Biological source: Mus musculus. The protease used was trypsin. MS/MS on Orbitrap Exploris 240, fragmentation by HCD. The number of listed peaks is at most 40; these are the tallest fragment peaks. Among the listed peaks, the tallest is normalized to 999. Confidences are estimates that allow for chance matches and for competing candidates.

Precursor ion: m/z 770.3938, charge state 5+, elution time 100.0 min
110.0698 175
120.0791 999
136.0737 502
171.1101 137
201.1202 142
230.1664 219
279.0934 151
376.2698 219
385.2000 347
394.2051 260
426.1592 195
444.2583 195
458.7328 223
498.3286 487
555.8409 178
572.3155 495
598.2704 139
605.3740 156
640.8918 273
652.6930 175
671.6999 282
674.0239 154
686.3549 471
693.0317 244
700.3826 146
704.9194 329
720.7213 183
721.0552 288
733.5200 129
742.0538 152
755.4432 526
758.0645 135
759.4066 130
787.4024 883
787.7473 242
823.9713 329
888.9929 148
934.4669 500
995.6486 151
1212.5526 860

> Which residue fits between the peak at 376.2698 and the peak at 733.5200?
The spacing of 357.2502 matches lysine (K) with a TMT 6/10/11-plex tag, whose residue mass is 357.2579.

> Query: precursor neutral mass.
3846.933 Da, which is the difference m/z − 1.00728 multiplied by 5.

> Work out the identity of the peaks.
376.2698 is y1+, 733.5200 is y2+, 995.6486 is y4+, 498.3286 is y4++, 555.8409 is y5++, 605.3740 is y6++, 640.8918 is y7++, 704.9194 is y8++, 755.4432 is y9++, 823.9713 is y10++, 674.0239 is y13+++, 693.0317 is y14+++, 742.0538 is y15+++, 444.2583 is b2+, 572.3155 is b3+, 686.3549 is b4+, 787.4024 is b5+, 934.4669 is b6+, 1212.5526 is b8+, 759.4066 is a5+, 171.1101 is VA internal, 279.0934 is YD internal, 426.1592 is FYD internal, 110.0698 is immonium H, 120.0791 is immonium F, 136.0737 is immonium Y, 230.1664 is tag ion

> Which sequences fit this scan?
(tmt)-DVQNTFYDIVAEFGPM(ox)EHTQAVDYVK(tmt)K(tmt)
Confidence in the match: very high, 99%
Also possible: none

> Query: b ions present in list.
b2, b3, b4, b5, b6 and b8.

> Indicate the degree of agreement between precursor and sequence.
The deviation from the calculated m/z of 770.4022 is -10.9 ppm.

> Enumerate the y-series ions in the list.
y1, y2, y4, y5, y6, y7, y8, y9, y10, y13, y14 and y15.

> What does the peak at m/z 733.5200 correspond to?
mz=733.5200; ion=y2+; description=the last 2 residues (KK), charge 1+